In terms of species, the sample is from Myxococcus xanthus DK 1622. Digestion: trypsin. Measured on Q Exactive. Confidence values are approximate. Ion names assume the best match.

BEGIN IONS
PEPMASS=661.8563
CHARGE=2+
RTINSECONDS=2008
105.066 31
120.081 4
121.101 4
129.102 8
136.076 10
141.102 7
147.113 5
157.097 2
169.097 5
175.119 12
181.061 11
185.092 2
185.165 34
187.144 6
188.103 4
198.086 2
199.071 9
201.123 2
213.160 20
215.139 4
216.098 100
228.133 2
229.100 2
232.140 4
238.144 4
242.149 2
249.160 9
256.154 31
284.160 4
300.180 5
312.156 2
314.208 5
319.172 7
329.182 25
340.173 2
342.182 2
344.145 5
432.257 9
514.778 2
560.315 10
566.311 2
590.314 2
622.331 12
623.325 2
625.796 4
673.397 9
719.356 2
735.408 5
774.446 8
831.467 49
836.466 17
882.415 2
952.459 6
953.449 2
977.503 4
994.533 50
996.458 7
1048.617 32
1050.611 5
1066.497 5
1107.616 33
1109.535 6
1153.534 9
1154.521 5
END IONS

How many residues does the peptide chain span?
12 residues.

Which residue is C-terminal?
R, that is, arginine.

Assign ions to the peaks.
216.098	b2
994.533	y9
831.467	y8
1107.616	y10
329.182	b3
175.119	y1
136.076	Y immonium
560.315	y5
199.071	b2-NH3
673.397	y6
432.257	y4
774.446	y7
319.172	y3
187.144	int(TL-CO)
215.139	int(TL)
188.103	a2
232.140	y2
977.503	y9-NH3
242.149	int(QL)
198.086	b2-H2O
312.156	b3-NH3
201.123	int(IS)

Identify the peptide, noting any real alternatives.
SQLYGTLQISGR (high)
Likely interfering peptide: LVINYEGVASEK/2 at m/z 661.35, with y1 147.113, b2 213.160, y6 590.314, y7 719.356, y8 882.415, y9 996.458